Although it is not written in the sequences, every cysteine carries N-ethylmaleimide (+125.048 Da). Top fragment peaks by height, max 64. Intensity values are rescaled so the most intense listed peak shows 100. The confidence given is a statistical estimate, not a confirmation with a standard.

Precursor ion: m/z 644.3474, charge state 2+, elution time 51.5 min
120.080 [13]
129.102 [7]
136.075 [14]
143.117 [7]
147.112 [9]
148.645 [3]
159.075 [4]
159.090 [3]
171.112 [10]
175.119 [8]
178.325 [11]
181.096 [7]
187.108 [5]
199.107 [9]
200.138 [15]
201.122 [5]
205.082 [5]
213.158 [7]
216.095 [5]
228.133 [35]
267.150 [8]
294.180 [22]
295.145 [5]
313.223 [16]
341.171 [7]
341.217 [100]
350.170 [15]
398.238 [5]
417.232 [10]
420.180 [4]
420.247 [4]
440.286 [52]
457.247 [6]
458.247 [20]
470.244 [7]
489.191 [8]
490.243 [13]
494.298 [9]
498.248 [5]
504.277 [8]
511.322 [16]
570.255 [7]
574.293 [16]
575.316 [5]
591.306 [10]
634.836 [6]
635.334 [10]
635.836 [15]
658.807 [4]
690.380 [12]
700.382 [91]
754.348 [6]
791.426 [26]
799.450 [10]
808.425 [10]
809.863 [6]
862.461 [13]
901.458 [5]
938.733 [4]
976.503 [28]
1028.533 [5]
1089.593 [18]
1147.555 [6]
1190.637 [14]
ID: PTLNATVSSLER
Match confidence: 99%
Could also be: none in contention
PTMs: none | Monoisotopic mass: 1286.6830 Da | Mass error: -2.2 ppm | Matched intensity: 24% | Bond coverage: 9 of 11 | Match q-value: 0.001 | Organism: Rhodotorula toruloides | Residues the ladder does not order: S9-E11
What each peak is: a2 at 171.112, y1 at 175.119, b2-18 at 181.096, b2 at 199.107, b3-18 at 294.180, y4 at 504.277, y5 at 591.306, precursor-17(2+) at 635.836, y6 at 690.380, y7 at 791.426, y8 at 862.461, y9 at 976.503, y10 at 1089.593, y11 at 1190.637

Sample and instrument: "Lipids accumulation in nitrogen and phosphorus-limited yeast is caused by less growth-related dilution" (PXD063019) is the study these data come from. The study covers Yarrowia lipolytica and Rhodotorula toruloides. Sample details: strain: IFO0880; material: cells; method: label-free data-dependent acquisition, Orbitrap Fusion Lumos. Peptides were generated by digestion with trypsin. Fragmentation was done with HCD.